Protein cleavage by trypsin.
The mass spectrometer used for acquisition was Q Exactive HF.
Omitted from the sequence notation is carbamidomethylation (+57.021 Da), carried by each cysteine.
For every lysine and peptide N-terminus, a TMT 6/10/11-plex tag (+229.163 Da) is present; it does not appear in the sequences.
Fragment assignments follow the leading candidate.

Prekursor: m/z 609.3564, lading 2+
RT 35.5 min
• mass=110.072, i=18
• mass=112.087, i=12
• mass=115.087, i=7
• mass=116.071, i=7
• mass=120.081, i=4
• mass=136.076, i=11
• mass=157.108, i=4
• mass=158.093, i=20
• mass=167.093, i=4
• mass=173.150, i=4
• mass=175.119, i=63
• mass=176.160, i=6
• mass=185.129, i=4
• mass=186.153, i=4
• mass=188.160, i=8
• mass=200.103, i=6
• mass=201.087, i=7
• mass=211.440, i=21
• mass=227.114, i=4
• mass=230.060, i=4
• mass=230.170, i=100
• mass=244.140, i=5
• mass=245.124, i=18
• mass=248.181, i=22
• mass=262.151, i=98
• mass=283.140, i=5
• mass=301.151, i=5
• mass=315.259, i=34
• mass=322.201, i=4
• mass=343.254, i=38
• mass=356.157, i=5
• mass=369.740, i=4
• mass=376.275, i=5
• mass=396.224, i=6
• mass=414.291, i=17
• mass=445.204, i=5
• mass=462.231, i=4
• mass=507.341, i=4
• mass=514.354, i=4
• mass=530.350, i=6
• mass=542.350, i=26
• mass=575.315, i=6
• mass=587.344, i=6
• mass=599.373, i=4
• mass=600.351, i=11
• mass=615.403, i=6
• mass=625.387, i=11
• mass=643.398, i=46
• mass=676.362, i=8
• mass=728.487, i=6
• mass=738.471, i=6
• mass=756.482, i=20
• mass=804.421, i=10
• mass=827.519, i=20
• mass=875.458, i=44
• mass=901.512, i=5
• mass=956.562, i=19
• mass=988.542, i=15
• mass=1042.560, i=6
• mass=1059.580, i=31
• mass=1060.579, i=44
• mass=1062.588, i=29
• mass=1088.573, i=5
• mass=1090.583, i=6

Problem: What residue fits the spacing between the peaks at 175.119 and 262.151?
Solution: Gap: 87.032 | Match: serine (S) | Residue mass: 87.032

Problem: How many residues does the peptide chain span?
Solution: 9 residues.

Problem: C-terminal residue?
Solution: That is arginine (R).

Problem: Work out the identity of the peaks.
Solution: 175.119 is y_1, 262.151 is y_2, 462.231 is y_4, 575.315 is y_5, 676.362 is y_6, 804.421 is y_7, 875.458 is y_8, 343.254 is b_1, 414.291 is b_2, 542.350 is b_3, 643.398 is b_4, 756.482 is b_5, 827.519 is b_6, 956.562 is b_7, 157.108 is y_1-H2O, 158.093 is y_1-NH3, 244.140 is y_2-H2O, 245.124 is y_2-NH3, 445.204 is y_4-NH3, 625.387 is b_4-H2O, 738.471 is b_5-H2O, 315.259 is a_1, 514.354 is a_3, 615.403 is a_4, 728.487 is a_5, 600.351 is prec-H2O^2, 185.129 is internal IA, 200.103 is internal AQ, 201.087 is internal AE, 283.140 is internal AQT-H2O, 301.151 is internal AQT, 112.087 is Imm-R-NH3, 230.170 is tag ion

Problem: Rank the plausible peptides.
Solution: IAQTIAESR
Est. probability: 0.99

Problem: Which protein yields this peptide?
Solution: Allophycocyanin alpha chain (apcA, P06112, Synechococcus sp.), residues 39 to 47.

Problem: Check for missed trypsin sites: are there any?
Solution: There are none.

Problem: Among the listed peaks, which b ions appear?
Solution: b1, b2, b3, b4, b5, b6 and b7.

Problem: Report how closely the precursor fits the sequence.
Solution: Using the theoretical m/z of 609.3562, one obtains an error of +0.3 ppm.